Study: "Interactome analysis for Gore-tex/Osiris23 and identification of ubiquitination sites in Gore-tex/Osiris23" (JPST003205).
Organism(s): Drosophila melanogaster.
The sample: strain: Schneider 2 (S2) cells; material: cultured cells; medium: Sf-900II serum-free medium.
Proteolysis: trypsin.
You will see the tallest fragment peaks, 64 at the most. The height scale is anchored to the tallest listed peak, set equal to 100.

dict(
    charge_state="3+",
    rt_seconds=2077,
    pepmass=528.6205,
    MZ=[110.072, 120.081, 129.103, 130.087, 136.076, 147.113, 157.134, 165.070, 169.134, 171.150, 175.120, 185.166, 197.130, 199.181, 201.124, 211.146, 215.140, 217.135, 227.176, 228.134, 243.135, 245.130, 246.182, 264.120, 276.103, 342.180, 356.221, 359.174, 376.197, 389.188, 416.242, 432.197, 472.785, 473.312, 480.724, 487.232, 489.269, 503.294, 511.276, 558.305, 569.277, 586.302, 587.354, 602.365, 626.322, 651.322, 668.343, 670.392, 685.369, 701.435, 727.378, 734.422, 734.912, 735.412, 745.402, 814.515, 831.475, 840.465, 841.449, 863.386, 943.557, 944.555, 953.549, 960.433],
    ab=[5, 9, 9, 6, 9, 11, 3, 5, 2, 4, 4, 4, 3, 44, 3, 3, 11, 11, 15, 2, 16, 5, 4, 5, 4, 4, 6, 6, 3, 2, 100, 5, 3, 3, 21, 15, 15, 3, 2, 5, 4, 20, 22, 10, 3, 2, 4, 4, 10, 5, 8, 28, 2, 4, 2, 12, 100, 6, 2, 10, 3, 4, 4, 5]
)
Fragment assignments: 147.113 y1+; 489.269 y5+; 626.322 y6+; 727.378 y7+; 840.465 y8+; 953.549 y9+; 276.103 b2+; 389.188 b3+; 129.103 y1-H2O+; 130.087 y1-NH3+; 110.072 imm. H
Match: M[Oxidation]QLLEIITHPGTSK, probability 90%
PTMs: oxidation on M1; Monoisotopic mass: 1582.8389 Da; Mass error: +0.5 ppm; Matched intensity: 11%; Protein's organism: Drosophila melanogaster; Neutral mass: 1582.840 Da; Residues whose order the peaks leave open: M1-Q2, L4-E5, P10-S13